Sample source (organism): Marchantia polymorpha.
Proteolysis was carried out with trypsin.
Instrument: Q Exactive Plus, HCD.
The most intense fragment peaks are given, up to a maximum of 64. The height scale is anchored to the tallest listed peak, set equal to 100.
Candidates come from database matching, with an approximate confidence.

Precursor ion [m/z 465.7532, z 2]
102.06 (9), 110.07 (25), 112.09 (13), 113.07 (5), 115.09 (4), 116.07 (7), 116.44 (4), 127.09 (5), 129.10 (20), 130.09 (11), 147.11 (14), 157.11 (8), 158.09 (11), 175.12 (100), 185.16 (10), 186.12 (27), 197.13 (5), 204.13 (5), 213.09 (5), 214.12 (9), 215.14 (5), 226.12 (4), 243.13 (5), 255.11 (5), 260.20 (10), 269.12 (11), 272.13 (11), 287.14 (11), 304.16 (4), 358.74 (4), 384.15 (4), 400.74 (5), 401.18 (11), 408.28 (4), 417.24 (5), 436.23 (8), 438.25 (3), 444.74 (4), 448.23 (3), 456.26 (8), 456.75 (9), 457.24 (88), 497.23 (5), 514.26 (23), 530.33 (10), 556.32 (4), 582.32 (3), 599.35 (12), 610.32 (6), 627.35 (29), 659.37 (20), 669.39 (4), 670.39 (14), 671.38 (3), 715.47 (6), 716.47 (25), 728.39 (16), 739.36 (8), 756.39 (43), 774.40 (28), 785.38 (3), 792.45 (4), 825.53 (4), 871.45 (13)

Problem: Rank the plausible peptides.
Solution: RDELIER
Conf.: almost certain
Other contenders: none

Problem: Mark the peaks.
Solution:
102.06: imm(E)
112.09: imm(R-NH3)
157.11: y1-H2O
158.09: y1-NH3
175.12: y1
215.14: int EL-CO
243.13: int EL
255.11: b2-NH3
272.13: b2
287.14: y2-NH3
304.16: y2
384.15: b3-NH3
401.18: b3
417.24: y3
457.24: p-NH3(2+)
497.23: b4-NH3
514.26: b4
530.33: y4
599.35: a5
610.32: b5-NH3
627.35: b5
659.37: y5
728.39: a6
739.36: b6-NH3
756.39: b6
774.40: y6

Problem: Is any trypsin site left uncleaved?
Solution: Cleavage did not occur after R1; the total is 1.